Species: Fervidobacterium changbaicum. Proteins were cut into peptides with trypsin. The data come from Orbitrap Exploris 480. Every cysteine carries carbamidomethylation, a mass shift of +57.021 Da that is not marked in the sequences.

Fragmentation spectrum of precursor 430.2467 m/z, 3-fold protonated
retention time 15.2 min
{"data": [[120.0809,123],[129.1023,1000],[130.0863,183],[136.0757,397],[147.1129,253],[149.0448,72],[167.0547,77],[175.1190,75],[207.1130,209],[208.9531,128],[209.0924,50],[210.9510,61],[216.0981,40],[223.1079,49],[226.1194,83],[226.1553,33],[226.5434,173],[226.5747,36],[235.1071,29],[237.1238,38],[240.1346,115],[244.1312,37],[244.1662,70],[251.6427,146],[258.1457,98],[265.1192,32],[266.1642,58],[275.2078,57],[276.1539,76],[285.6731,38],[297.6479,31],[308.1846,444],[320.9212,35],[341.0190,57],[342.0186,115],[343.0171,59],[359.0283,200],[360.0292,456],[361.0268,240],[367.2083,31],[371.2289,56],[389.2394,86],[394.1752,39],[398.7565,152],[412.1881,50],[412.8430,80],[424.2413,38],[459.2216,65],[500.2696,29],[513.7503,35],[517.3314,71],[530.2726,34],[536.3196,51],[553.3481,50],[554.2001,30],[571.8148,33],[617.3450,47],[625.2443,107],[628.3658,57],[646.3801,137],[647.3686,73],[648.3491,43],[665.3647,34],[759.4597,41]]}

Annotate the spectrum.
y1-H2O 129.1023; y1-NH3 130.0863; Imm-Y 136.0757; y1 147.1129; y2-H2O 258.1457; b2 266.1642; y2 276.1539; b3 367.2083; y3-H2O 371.2289; y3 389.2394; precursor-H2O+++ 424.2413; internal EKIE 500.2696; y4 517.3314; b4 530.2726; b9++ 571.8148; y5-H2O 628.3658; y5 646.3801; y6 759.4597

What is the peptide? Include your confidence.
1) HKTYIEKIEK, probability 99%

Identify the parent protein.
Uncharacterized protein (CBS1_04960, A0ABX5QRW9), residues 106 to 115.

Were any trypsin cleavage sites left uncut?
2, C-terminal to K2 and K7.

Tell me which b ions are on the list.
b2, b3, b4 and b9.